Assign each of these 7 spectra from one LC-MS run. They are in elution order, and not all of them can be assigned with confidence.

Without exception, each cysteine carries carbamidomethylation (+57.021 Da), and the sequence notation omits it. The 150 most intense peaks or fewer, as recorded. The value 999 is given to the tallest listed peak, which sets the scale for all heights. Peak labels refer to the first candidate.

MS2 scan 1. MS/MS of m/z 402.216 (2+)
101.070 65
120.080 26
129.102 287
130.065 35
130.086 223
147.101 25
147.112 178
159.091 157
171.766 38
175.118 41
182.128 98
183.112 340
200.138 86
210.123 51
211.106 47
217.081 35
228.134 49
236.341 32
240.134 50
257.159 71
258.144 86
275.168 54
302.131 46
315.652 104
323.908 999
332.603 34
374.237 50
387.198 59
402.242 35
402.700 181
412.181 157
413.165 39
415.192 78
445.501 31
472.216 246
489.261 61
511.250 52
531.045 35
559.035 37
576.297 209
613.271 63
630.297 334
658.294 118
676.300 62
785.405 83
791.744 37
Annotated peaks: 147.112 y1, 275.168 y2, 374.237 y3, 489.261 y4, 576.297 y5, 228.134 b2, 129.102 y1-H2O, 130.086 y1-NH3, 257.159 y2-H2O, 258.144 y2-NH3, 210.123 b2-H2O, 211.106 b2-NH3, 412.181 b4-H2O, 413.165 b4-NH3, 511.250 b5-H2O, 101.070 a1, 200.138 a2, 302.131 internal VSD
Ranked matches:
1. QVSDVQK, probability 0.90
PTMs: none | Formula: C33H58N10O13 | Matched intensity: 35% | Cleavages seen: 5 of 6 | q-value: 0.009

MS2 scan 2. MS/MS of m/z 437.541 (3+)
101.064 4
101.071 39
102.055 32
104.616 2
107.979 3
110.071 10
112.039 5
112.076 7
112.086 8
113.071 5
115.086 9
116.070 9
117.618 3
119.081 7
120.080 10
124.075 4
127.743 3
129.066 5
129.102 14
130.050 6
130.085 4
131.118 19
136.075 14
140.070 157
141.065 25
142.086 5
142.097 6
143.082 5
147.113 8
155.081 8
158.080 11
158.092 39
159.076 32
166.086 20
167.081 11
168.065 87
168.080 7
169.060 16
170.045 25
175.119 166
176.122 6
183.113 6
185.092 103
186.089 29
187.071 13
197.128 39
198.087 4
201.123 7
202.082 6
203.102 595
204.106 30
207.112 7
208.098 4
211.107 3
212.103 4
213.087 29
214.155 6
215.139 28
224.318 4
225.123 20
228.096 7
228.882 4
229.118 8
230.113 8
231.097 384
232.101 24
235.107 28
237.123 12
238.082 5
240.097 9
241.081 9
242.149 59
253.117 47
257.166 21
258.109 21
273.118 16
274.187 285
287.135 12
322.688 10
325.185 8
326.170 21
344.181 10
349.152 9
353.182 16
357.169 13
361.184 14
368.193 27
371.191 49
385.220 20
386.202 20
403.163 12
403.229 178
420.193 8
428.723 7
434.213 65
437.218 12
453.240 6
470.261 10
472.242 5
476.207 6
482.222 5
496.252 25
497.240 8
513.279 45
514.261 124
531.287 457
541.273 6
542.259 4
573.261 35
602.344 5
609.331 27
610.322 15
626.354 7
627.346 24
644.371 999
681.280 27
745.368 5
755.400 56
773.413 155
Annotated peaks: nothing assigned
Ranked matches: unknown

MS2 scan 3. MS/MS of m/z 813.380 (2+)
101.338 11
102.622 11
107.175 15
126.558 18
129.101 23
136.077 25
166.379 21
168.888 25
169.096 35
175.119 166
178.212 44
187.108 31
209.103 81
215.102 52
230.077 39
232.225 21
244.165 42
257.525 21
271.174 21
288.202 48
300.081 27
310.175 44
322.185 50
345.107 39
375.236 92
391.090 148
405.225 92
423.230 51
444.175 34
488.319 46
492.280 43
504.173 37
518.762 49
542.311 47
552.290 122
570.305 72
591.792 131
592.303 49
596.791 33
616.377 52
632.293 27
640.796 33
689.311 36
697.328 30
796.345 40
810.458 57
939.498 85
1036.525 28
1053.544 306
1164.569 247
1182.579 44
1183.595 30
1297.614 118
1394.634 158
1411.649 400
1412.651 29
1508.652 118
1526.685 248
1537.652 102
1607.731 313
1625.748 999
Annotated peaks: nothing assigned
Ranked matches: unidentified

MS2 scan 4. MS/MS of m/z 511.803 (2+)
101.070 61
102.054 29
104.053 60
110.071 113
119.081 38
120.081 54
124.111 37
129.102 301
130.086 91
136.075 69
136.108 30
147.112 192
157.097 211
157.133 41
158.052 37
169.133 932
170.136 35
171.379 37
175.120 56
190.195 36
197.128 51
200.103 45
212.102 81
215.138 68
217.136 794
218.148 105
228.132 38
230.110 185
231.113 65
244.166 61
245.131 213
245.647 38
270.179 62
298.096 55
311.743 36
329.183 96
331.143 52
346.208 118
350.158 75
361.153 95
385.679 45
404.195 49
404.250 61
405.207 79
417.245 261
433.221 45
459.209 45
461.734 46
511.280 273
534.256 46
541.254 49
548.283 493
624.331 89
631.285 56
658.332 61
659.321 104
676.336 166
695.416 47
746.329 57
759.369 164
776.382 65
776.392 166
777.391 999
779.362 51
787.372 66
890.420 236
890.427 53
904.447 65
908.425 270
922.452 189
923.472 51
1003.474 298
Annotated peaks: nothing assigned
Ranked matches: none found

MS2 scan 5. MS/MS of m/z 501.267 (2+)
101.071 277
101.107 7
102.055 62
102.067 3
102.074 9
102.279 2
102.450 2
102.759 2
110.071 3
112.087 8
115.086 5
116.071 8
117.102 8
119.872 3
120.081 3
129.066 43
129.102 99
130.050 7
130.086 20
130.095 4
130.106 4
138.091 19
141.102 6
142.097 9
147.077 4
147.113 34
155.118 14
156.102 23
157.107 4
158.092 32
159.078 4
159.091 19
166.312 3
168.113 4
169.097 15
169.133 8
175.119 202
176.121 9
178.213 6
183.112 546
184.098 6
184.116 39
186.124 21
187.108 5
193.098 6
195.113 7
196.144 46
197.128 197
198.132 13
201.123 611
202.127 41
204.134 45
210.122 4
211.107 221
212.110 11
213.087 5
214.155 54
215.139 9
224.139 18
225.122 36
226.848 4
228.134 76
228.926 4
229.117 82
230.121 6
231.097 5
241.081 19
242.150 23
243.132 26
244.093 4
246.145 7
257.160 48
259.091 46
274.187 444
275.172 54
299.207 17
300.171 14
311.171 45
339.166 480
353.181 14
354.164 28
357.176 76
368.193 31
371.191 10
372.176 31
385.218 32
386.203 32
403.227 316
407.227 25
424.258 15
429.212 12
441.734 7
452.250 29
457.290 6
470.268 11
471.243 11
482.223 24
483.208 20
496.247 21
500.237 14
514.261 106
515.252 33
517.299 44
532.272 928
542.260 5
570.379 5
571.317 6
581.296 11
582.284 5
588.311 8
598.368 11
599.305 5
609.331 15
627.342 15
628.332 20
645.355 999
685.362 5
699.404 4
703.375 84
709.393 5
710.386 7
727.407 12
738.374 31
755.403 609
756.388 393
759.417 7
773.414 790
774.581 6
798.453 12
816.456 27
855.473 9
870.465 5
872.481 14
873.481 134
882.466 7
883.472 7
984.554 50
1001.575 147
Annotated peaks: 175.119 y1, 274.187 y2, 403.227 y3, 532.272 y4, 645.355 y5, 773.414 y6, 872.481 y7, 229.117 b2, 357.176 b3, 599.305 b5, 157.107 y1-H2O, 158.092 y1-NH3, 257.160 y2-NH3, 385.218 y3-H2O, 386.203 y3-NH3, 514.261 y4-H2O, 627.342 y5-H2O, 628.332 y5-NH3, 755.403 y6-H2O, 756.388 y6-NH3, 211.107 b2-H2O, 339.166 b3-H2O, 452.250 b4-H2O, 581.296 b5-H2O, 102.055 a1, 201.123 a2, 214.155 internal QL-CO, 215.139 internal LE-CO, 225.122 internal LE-H2O, 228.134 internal VQ, 231.097 internal EE-CO, 241.081 internal EE-H2O, 242.150 internal QL, 243.132 internal LE, 259.091 internal EE, 353.181 internal QLE-H2O, 354.164 internal LEE-H2O, 371.191 internal QLE, 372.176 internal LEE, 471.243 internal LEEV, 500.237 internal QLEE, 101.071 immonium Q, 112.087 immonium R-NH3, 176.121 y1 iso1, 202.127 a2 iso1, 212.110 b2-H2O iso1, 230.121 b2 iso1
Ranked matches:
1. EVQLEEVR, probability 0.70
2. none of these, probability 0.30

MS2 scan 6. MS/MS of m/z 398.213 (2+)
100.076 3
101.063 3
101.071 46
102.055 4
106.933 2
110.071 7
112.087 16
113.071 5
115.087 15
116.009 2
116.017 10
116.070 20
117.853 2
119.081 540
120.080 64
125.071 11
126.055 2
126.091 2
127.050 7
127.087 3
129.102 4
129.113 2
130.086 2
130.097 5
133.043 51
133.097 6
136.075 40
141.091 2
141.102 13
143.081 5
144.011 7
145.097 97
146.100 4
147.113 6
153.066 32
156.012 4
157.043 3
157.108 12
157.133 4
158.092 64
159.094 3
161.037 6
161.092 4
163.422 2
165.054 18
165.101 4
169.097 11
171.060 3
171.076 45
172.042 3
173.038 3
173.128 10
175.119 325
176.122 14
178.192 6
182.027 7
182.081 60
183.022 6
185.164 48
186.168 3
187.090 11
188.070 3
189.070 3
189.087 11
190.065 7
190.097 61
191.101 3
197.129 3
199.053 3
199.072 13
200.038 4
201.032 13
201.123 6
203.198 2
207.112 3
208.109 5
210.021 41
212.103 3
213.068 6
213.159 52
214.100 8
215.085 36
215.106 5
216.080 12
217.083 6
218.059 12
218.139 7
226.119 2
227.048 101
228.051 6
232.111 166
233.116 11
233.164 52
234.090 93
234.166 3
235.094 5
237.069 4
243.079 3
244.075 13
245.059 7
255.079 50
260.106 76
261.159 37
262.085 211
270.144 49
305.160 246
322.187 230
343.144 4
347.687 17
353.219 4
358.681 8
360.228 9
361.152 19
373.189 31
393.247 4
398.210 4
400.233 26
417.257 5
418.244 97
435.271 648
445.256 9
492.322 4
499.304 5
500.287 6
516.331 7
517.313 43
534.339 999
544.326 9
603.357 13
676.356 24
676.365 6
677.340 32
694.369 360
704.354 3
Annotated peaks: 175.119 y1, 322.187 y2, 189.070 b2, 260.106 b3, 373.189 b4, 157.108 y1-H2O, 158.092 y1-NH3, 305.160 y2-NH3, 171.060 b2-H2O, 232.111 a3, 398.210 parent++, 112.087 immonium R-NH3, 120.080 immonium F, 129.113 immonium R, 159.094 y1-NH3 iso1, 176.122 y1 iso1, 233.116 a3 iso1
Ranked matches:
1. MGALTFR, probability 0.35
2. none of these, probability 0.65

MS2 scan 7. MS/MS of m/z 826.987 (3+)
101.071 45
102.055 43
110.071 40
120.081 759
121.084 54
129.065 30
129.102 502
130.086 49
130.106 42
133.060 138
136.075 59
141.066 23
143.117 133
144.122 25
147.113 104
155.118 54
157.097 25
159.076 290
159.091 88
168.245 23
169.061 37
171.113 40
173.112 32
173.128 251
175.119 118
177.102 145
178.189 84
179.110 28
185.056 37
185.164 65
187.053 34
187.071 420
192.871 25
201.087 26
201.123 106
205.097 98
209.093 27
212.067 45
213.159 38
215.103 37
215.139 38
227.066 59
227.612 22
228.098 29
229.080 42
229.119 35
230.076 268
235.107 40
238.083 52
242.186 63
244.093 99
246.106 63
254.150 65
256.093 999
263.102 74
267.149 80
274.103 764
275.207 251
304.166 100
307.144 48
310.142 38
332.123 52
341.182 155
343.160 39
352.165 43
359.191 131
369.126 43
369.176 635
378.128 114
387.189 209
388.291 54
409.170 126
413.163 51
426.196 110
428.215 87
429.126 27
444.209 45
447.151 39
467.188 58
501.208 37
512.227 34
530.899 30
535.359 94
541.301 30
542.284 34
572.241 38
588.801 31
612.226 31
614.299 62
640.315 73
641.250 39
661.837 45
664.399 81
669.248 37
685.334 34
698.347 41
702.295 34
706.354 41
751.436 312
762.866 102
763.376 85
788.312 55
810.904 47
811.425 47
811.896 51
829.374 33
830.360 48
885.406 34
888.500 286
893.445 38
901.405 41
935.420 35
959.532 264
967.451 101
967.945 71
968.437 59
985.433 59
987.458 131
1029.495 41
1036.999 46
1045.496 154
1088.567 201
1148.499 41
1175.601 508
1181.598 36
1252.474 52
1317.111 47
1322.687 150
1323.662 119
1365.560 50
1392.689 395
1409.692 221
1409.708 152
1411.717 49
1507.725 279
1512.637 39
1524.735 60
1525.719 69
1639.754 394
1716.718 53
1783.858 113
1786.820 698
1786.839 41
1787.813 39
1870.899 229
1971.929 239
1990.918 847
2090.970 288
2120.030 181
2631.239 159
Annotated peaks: nothing assigned
Ranked matches: none found

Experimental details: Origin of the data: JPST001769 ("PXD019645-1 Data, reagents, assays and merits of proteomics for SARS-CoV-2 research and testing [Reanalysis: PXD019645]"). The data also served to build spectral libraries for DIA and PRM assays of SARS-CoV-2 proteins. Digestion: trypsin. Mass spectrometer: Orbitrap Fusion Lumos.